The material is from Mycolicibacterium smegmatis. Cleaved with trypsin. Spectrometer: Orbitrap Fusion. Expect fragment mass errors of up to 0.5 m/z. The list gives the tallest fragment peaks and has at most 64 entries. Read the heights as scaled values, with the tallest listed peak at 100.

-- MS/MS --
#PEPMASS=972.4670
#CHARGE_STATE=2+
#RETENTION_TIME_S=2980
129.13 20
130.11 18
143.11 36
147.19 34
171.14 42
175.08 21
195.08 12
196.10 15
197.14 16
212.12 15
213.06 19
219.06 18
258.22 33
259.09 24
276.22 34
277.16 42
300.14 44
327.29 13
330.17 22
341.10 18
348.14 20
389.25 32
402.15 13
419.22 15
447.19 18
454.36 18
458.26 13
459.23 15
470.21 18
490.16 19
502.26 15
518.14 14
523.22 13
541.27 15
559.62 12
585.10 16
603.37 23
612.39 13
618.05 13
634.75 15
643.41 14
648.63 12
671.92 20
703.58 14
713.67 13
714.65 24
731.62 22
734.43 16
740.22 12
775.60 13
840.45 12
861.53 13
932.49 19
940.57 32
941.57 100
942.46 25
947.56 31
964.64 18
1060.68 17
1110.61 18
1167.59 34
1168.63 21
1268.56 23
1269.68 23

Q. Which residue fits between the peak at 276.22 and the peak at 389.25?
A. The step is 113.03; leucine or isoleucine (L/I) has residue mass 113.08 and matches it.

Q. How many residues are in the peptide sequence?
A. It has 18 residues.

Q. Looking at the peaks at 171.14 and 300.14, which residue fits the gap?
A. Spacing 129.00 -> glutamate (E), residue mass 129.04.

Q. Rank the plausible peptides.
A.
- AVEM[Oxidation]AGTTGYSEQTLLEK	0.99

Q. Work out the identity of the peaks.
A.
- y1-H2O, 129.13
- a2, 143.11
- y1, 147.19
- b2, 171.14
- y2, 276.22
- b3, 300.14
- y3, 389.25
- a4, 419.22
- b4, 447.19
- a5, 490.16
- y4, 502.26
- b5, 518.14
- y5, 603.37
- y8, 947.56
- y9, 1110.61
- y10, 1167.59
- y10 iso1, 1168.63
- y11, 1268.56

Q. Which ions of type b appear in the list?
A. b2, b3, b4 and b5.